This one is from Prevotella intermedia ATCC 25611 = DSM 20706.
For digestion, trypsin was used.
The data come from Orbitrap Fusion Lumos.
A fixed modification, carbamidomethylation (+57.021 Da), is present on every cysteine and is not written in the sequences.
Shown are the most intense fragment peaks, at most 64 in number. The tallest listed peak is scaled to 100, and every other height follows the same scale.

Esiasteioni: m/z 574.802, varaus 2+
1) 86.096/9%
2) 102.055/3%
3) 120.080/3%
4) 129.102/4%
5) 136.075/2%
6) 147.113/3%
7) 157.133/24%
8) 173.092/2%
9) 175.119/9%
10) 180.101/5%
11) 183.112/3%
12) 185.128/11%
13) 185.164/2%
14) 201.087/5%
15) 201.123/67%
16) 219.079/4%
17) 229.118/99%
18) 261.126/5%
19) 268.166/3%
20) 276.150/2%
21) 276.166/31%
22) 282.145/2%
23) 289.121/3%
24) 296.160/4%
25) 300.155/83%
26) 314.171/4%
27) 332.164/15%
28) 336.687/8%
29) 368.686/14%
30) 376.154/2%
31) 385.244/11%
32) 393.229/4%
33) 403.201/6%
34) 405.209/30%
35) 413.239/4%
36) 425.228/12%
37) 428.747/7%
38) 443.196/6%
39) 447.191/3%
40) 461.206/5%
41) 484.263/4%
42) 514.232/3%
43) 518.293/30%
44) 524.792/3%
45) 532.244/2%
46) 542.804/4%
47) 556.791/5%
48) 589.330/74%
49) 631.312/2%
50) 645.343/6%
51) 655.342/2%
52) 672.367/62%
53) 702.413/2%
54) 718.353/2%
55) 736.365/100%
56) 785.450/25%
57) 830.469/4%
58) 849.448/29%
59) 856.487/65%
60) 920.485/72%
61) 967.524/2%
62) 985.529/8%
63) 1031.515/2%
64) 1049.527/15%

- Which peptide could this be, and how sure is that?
  VEAIM[Oxidation]AIETR, probability 99%

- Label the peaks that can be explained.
  86.096 Imm-L/I, 102.055 Imm-E, 157.133 int AI-CO, 173.092 int EA-CO, 175.119 y_1, 185.128 int AI, 201.087 int EA, 201.123 a_2, 219.079 int M[Oxidation]A, 229.118 b_2, 261.126 int IM[Oxidation], 276.166 y_2, 282.145 b_3-H2O, 296.160 int EAI-H2O, 300.155 b_3, 314.171 int EAI, 332.164 int AIM[Oxidation], 336.687 y_6-CH4SO++, 368.686 y_6++, 385.244 a_4, 393.229 y_7-CH4SO++, 403.201 int AIM[Oxidation]A, 405.209 y_3, 413.239 b_4, 425.228 y_7++, 461.206 int EAIM[Oxidation], 518.293 y_4, 542.804 precursor-CH4SO++, 589.330 y_5, 631.312 b_6, 672.367 y_6-CH4SO, 718.353 y_6-H2O, 736.365 y_6, 785.450 y_7-CH4SO, 849.448 y_7, 856.487 y_8-CH4SO, 920.485 y_8, 985.529 y_9-CH4SO, 1031.515 y_9-H2O, 1049.527 y_9

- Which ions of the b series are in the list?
  b2, b3, b4 and b6.